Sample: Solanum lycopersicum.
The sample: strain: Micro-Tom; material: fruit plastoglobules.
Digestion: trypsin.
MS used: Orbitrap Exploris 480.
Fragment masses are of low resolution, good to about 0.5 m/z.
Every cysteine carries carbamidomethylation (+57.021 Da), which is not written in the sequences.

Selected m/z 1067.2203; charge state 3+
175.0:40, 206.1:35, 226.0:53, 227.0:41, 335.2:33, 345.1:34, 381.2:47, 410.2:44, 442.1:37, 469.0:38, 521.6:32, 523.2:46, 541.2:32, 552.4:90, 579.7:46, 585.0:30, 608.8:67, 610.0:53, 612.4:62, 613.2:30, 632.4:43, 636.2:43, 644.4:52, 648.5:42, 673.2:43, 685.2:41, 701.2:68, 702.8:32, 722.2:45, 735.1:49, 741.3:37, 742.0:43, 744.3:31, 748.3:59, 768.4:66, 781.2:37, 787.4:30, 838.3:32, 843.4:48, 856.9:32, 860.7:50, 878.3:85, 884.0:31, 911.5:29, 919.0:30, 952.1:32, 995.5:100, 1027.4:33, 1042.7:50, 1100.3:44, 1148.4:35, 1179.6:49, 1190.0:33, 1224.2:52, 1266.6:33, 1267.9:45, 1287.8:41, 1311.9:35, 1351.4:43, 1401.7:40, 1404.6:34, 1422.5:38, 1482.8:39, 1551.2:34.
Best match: ECIHPQIPQLAIIGFSESIANLYTSEIR 0.90
PTMs: only the fixed ones; Monoisotopic mass: 3198.6383 Da; Precursor mass error: +0.2 ppm; From protein: Flavin-containing monooxygenase (A0A3Q7EUT2); Location: 397-424; Order not fixed by the main ion series: E1-I7, P8-Q9, I12-F15, S16-E17, I19-A20, N21-L22, Y23-I27
Assignments:
175.0:40 y1+, 206.1:35 ?, 226.0:53 ?, 227.0:41 ?, 335.2:33 ?, 345.1:34 ?, 381.2:47 ?, 410.2:44 ?, 442.1:37 ?, 469.0:38 ?, 521.6:32 ?, 523.2:46 ?, 541.2:32 ?, 552.4:90 b9++, 579.7:46 ?, 585.0:30 ?, 608.8:67 b10++, 610.0:53 ?, 612.4:62 ?, 613.2:30 ?, 632.4:43 ?, 636.2:43 ?, 644.4:52 b11++, 648.5:42 ?, 673.2:43 ?, 685.2:41 ?, 701.2:68 ?, 702.8:32 ?, 722.2:45 ?, 735.1:49 ?, 741.3:37 ?, 742.0:43 ?, 744.3:31 ?, 748.3:59 ?, 768.4:66 y6+, 781.2:37 ?, 787.4:30 ?, 838.3:32 ?, 843.4:48 ?, 856.9:32 ?, 860.7:50 ?, 878.3:85 b7+, 884.0:31 ?, 911.5:29 ?, 919.0:30 ?, 952.1:32 ?, 995.5:100 y8+, 1027.4:33 ?, 1042.7:50 ?, 1100.3:44 ?, 1148.4:35 ?, 1179.6:49 y10+, 1190.0:33 ?, 1224.2:52 ?, 1266.6:33 y11+, 1267.9:45 ?, 1287.8:41 ?, 1311.9:35 ?, 1351.4:43 ?, 1401.7:40 ?, 1404.6:34 ?, 1422.5:38 ?, 1482.8:39 y13+, 1551.2:34 ?.